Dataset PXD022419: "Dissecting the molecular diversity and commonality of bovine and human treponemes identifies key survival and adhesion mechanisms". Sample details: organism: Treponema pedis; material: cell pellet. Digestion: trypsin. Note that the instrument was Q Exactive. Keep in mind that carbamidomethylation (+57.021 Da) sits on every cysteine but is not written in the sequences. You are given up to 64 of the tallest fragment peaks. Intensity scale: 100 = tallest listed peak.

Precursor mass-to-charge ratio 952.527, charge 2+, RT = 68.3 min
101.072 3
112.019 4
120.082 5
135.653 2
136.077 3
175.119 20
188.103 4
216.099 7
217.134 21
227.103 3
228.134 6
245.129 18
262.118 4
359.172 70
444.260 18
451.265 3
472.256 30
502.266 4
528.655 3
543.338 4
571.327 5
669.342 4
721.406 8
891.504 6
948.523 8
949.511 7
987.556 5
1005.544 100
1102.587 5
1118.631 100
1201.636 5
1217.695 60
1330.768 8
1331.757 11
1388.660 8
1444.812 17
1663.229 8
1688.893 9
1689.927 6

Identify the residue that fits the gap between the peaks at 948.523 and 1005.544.
That is a gap of 57.021, so it matches glycine (G) (residue mass 57.021).

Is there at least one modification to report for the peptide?
No modification to report.

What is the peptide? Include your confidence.
NTPFNIVLGGGLGVNYIR [near certain, 99%]

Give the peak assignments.
120.082 -> imm F; 136.077 -> imm Y; 175.119 -> y1; 188.103 -> a2; 216.099 -> b2; 217.134 -> PF-CO internal; 228.134 -> NI internal; 245.129 -> PF internal; 262.118 -> FN internal; 359.172 -> PFN internal; 451.265 -> y3; 472.256 -> PFNI internal; 891.504 -> y8; 948.523 -> y9; 1005.544 -> y10; 1118.631 -> y11; 1217.695 -> y12; 1330.768 -> y13; 1444.812 -> y14

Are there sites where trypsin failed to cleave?
None.

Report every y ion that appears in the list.
y1, y3, y8, y9, y10, y11, y12, y13 and y14.